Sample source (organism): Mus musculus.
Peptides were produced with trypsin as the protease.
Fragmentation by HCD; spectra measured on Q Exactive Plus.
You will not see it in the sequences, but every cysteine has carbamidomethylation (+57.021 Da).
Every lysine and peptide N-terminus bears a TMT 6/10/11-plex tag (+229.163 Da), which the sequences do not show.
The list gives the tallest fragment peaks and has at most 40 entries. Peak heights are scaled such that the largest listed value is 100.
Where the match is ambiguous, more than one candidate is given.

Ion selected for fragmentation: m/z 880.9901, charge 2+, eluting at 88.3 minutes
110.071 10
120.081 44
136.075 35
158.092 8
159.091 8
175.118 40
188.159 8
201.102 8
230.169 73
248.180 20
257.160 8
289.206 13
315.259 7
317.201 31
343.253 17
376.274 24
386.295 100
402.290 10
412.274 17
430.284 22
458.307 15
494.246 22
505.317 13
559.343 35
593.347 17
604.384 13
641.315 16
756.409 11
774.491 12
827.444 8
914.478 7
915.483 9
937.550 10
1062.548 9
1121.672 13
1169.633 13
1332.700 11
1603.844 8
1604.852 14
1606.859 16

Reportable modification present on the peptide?
No reportable modification.

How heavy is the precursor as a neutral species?
The neutral mass is 1759.966 Da, from (m/z − 1.00728) × 2.

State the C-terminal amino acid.
R, arginine.

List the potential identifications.
SLYYASFLEALVR, probability 0.99

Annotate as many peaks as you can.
{"y1": 175.118, "y4": 458.307, "b1": 317.201, "b2": 430.284, "b3": 593.347, "b4": 756.409, "b5": 827.444, "b6": 914.478, "y1-NH3": 158.092, "y2-NH3": 257.160, "b2-H2O": 412.274, "a1": 289.206, "a2": 402.290, "immonium F": 120.081, "immonium Y": 136.075, "intact tag": 230.169}

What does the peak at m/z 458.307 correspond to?
m/z 458.307 is assigned as y4, that is, the last 4 residues (ALVR), charge 1+.